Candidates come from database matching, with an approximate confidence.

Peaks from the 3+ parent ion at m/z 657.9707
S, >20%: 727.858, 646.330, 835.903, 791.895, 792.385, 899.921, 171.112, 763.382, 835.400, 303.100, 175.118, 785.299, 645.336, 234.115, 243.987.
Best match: [Acetyl]-MESGAYGAANAGGSFDLRR, probability 90%
Modifications: acetylation on the N-terminus | Molecular formula: C82H126N26O29S | Theoretical neutral mass: 1970.8905 Da | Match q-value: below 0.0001 | Measured neutral mass: 1970.890 Da | Order not shown by the fragments: G7-R18
Marked peaks: 175.118 y_1, 303.100 b_2, 646.330 y_13^2, 727.858 y_14^2, 763.382 y_15^2, 791.895 y_16^2, 835.400 y_17^2, 899.921 y_18^2

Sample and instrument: The material is from Mus musculus. The proteins had been digested by trypsin. For these measurements the instrument was Orbitrap Exploris 480 and fragmentation was done by HCD.